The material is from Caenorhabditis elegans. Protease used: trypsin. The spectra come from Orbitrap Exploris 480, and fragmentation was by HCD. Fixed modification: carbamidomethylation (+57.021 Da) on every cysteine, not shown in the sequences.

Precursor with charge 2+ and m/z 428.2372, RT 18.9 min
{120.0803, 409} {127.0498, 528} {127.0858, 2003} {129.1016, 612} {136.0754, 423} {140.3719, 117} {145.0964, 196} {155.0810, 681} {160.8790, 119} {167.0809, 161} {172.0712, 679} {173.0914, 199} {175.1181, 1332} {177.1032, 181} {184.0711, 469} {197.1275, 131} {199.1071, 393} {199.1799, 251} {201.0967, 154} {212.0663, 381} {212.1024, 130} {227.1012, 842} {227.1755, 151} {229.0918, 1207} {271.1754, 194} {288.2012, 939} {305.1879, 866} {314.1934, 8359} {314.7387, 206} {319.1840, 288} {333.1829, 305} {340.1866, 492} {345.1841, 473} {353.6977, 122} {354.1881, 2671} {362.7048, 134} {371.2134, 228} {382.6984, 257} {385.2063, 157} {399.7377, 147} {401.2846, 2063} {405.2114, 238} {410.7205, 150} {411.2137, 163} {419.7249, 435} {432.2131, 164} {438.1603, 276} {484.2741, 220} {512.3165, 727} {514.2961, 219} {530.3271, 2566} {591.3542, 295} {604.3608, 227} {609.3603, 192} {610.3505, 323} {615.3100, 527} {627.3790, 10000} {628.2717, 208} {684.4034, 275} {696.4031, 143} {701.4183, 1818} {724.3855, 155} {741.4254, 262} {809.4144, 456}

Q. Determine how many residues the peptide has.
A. Residue count: 8.

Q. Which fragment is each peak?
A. 175.1181 [y1+ +R] | 288.2012 [y2+ +I] | 401.2846 [y3+ +I] | 530.3271 [y4+ +E] | 627.3790 [y5+ +P] | 314.1934 [y5++] | 741.4254 [y6+ +N] | 371.2134 [y6++] | 229.0918 [b3+ +GGN] | 271.1754 [y2-NH3+] | 512.3165 [y4-H2O+] | 610.3505 [y5-NH3+] | 305.1879 [y5-H2O++] | 362.7048 [y6-NH3++] | 212.0663 [b3-NH3+] | 438.1603 [b5-NH3+] | 201.0967 [a3+] | 419.7249 [precursor-NH3++] | 172.0712 [internal GN] | 199.1071 [internal PE-CO] | 199.1799 [internal II-CO] | 212.1024 [internal NP] | 227.1012 [internal PE] | 227.1755 [internal II] | 340.1866 [internal PEI]

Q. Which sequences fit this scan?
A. GGNPEIIR - 0.99

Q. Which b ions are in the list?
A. b3.

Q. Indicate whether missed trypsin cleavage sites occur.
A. No site was missed.

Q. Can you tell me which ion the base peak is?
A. Peak at m/z 627.3790, assigned y5+: the last 5 residues (PEIIR), charge 1+.